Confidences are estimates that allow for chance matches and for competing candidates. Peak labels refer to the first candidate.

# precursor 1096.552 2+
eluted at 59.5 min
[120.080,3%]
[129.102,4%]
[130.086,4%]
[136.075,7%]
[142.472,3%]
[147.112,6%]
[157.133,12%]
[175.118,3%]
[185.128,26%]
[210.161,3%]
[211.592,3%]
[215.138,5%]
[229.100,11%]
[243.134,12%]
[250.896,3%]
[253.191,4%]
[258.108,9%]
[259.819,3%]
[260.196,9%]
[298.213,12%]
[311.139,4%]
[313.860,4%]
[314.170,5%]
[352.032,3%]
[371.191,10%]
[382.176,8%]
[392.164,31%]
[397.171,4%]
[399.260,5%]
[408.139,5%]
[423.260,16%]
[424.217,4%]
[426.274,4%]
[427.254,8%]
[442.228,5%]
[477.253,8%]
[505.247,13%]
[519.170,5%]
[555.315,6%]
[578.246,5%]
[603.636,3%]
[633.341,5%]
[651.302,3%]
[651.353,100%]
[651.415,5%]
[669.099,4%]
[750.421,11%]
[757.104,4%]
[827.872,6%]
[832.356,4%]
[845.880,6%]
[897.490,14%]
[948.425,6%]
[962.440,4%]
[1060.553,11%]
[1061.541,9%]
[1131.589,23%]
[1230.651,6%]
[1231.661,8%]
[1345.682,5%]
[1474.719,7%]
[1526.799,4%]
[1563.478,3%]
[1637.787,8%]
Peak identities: {"imm(F)": 120.080, "y1-H2O": 129.102, "y1-NH3": 130.086, "imm(Y)": 136.075, "y1": 147.112, "a2": 157.133, "b2": 185.128, "internal LE-CO": 215.138, "internal PM": 229.100, "internal LE": 243.134, "internal EQ": 258.108, "y2": 260.196, "b3": 298.213, "internal YF": 311.139, "internal ALE": 314.170, "internal LEQ": 371.191, "internal AYF": 382.176, "internal PMY": 392.164, "a4": 399.260, "internal YED": 408.139, "y3": 423.260, "b4": 427.254, "internal ALEQ": 442.228, "internal PMYL": 505.247, "b5": 555.315, "y5": 651.353, "y6": 750.421, "y7": 897.490, "b8": 962.440, "y8": 1060.553, "y9": 1131.589, "y10": 1230.651, "y10 isotope": 1231.661, "y11": 1345.682, "y12": 1474.719, "y13": 1637.787}
Top hit: IALEQYEDVAYFVPMYLK
Confidence in the match: confident
Also possible: none close
PTMs: none | Elemental formula: C105H154N20O29S | Share of listed intensity explained: 78% | Bond coverage: 15 of 17 | Measured neutral mass: 2191.089 Da | Order taken from the database: I1-A2, P14-M15

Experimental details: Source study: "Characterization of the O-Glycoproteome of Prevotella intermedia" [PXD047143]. Source organism: Prevotella intermedia ATCC 25611 = DSM 20706. Conditions of this sample: strain: ATCC 25611. Digestion enzyme: trypsin. Run on Orbitrap Fusion Lumos.